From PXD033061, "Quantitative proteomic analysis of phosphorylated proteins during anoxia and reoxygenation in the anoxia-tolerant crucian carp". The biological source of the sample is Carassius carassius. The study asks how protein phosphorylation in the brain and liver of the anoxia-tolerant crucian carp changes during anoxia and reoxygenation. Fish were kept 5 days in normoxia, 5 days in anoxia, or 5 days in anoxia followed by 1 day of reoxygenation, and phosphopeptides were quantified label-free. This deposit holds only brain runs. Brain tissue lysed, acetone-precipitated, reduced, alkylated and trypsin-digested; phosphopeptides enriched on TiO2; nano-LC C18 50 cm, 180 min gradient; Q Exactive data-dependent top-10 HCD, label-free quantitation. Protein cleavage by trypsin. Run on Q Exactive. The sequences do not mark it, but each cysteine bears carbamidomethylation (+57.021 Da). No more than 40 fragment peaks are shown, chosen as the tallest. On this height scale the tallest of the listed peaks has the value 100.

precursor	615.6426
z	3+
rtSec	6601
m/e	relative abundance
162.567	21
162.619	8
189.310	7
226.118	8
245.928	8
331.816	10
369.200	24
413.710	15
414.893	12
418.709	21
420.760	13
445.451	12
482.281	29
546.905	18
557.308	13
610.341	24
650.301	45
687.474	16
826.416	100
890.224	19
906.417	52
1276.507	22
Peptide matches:
- DTDKFLDALSEQLGHR (confidence 0.90)
Modified residues: none
Precursor mass error: -0.3 ppm
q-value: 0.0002
Order not fixed by the main ion series: D1-A8, S10-E11, G14-R16
Fragment matches: 826.416: y7 | 906.417: b8 | 482.281: y4 | 369.200: y3 | 610.341: y5 | 413.710: y7^2